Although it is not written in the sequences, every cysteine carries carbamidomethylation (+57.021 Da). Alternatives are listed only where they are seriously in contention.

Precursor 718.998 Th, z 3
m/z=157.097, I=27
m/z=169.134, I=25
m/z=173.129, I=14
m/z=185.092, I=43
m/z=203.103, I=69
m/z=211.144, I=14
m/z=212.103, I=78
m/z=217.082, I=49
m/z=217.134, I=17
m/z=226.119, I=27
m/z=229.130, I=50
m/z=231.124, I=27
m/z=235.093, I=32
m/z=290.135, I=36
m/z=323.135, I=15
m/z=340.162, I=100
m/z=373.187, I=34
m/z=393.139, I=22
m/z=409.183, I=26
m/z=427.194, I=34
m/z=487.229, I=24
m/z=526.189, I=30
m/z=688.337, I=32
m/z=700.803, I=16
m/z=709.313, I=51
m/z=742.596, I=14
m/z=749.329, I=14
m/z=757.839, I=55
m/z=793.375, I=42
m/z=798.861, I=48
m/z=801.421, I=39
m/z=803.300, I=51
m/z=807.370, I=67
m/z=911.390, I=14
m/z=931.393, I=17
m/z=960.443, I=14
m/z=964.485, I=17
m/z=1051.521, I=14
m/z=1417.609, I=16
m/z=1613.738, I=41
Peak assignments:
| m/z | ion |
|---|---|
| 203.103 | y2 |
| 217.082 | b2 |
| 526.189 | b5 |
| 803.300 | b8 |
| 931.393 | b9 |
| 1417.609 | b13 |
| 709.313 | b13^2+ |
| 757.839 | b14^2+ |
| 1613.738 | b15 |
| 807.370 | b15^2+ |
| 185.092 | y2-18 |
| 427.194 | y4-18 |
| 700.803 | b13-17^2+ |
| 749.329 | b14-17^2+ |
| 798.861 | b15-17^2+ |
| 212.103 | internal-NP |
| 340.162 | internal-QNP |
| 373.187 | internal-PFQ |
| 487.229 | internal-PFQN |
ID: TDDGHGGYKPFQNPVPNQSP (confidence 0.90)
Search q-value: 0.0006; Protein: Interleukin-4 receptor subunit alpha (Il4r, P16382); Location: 624-643; Taxon: Mus musculus; Neutral mass: 2153.972 Da

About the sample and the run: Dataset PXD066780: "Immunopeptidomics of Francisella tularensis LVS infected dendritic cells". Data were acquired on peptides that had not been treated with a protease. Run on Q Exactive.